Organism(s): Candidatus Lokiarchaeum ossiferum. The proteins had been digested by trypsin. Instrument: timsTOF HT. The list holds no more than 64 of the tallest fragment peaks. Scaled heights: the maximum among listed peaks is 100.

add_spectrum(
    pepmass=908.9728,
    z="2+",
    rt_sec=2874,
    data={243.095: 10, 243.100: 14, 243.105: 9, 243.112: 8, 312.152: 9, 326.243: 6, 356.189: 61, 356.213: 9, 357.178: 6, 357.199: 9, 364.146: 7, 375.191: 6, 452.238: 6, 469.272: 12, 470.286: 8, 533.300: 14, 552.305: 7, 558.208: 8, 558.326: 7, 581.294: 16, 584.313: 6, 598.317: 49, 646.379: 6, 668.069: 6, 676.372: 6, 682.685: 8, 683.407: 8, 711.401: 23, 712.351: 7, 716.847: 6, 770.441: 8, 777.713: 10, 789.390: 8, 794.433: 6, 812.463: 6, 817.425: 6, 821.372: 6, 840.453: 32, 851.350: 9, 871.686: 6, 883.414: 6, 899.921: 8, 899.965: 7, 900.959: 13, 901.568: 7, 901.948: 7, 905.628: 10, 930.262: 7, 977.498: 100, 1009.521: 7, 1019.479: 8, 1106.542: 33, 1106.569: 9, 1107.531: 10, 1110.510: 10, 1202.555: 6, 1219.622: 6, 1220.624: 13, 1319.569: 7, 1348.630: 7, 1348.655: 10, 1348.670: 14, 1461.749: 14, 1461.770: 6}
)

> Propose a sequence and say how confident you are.
NQILELEPAQEEYLK [very strong, 99%]

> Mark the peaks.
552.31 [y4]; 977.50 [y8]; 1106.54 [y9]; 1219.62 [y10]; 1348.67 [y11]; 1461.75 [y12]; 243.11 [b2]; 356.19 [b3]; 469.27 [b4]; 598.32 [b5]; 711.40 [b6]; 840.45 [b7]; 581.29 [b5-NH3]; 683.41 [a6]; 899.97 [parent-H2O²⁺]

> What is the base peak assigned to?
mz=977.498; ion=y8; description=the last 8 residues (PAQEEYLK), charge 1+

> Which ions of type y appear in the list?
y4, y8, y9, y10, y11 and y12.

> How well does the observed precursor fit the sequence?
A theoretical m/z of 908.9700 puts the error at +3.1 ppm.